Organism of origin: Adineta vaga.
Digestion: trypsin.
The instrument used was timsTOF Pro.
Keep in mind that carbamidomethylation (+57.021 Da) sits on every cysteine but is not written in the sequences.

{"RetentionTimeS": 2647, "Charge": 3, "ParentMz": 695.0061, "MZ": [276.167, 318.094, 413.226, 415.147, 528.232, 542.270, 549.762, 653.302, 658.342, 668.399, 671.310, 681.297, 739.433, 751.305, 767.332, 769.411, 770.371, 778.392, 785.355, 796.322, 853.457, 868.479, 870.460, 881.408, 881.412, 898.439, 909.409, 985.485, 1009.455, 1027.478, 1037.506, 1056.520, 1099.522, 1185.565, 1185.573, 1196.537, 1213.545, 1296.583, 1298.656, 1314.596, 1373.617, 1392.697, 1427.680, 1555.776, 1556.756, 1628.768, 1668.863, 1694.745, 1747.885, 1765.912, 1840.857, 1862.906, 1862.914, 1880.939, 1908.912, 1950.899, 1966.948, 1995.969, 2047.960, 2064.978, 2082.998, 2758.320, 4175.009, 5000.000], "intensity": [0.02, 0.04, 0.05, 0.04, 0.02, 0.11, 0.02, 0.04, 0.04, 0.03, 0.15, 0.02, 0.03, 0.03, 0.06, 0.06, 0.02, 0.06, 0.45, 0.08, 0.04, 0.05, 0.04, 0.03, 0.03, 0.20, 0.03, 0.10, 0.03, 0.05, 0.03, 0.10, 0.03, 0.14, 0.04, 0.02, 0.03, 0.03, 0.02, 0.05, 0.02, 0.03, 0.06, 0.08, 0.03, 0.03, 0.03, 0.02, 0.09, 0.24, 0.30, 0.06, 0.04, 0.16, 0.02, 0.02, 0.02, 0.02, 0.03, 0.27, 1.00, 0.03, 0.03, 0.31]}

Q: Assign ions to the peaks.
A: y2 at 276.167, y3 at 413.226, y4 at 542.270, y5 at 671.310, y6 at 785.355, y7 at 898.439, y8 at 1027.478, y9^2 at 549.762, y10 at 1213.545, y11 at 1314.596, y12 at 1427.680, y13 at 1555.776, y13^2 at 778.392, y14 at 1668.863, y15 at 1765.912, y16 at 1880.939, y17 at 1995.969, b3 at 318.094, b4 at 415.147, b5 at 528.232, b7 at 769.411, b8 at 870.460, b9 at 985.485, b10 at 1056.520, b11 at 1185.565, b12 at 1298.656, y5-H2O at 653.302, y7-NH3 at 881.412, y11-H2O at 1296.583, y16-H2O at 1862.914, precursor at 2082.998, int PLKLTD at 668.399

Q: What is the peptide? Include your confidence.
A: SDDPLKLTDAELNEEHTR
Match confidence: confident

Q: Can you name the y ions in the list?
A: y2, y3, y4, y5, y6, y7, y8, y9, y10, y11, y12, y13, y14, y15, y16 and y17.